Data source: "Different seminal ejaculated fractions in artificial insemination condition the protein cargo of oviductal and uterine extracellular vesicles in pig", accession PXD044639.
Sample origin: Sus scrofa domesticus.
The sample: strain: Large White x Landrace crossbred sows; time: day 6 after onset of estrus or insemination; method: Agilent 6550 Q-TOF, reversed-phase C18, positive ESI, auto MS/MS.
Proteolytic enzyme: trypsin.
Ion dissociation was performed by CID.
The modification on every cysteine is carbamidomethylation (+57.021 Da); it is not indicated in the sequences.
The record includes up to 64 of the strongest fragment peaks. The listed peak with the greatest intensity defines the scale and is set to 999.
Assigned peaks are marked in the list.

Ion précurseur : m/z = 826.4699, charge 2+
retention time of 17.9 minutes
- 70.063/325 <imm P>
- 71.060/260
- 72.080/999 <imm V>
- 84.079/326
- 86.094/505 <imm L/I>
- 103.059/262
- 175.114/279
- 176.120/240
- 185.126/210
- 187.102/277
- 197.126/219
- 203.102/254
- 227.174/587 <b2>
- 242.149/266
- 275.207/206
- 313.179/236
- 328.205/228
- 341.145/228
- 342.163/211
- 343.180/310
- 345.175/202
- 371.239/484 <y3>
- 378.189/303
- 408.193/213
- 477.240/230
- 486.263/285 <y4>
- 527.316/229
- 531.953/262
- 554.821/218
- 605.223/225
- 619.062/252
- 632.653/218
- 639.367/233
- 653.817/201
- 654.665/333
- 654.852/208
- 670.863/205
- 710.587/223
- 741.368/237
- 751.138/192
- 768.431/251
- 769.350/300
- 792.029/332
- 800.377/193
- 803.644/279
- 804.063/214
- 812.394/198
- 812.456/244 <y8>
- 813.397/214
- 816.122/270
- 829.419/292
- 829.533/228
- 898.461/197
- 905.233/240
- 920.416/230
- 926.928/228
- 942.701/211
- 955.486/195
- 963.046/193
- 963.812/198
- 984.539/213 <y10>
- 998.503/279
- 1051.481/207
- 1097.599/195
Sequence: LLEAQIATGGVIDPVR
Estimated confidence: 0.90
Runners-up: -
Mods: none; Formula: C73H126N20O23; Explained intensity: 21%; Bonds covered: 5 of 15; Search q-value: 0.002; Measured neutral mass: 1650.925 Da; Order taken from the database: E3-I6, A7-T8, G9-I12, P14-R16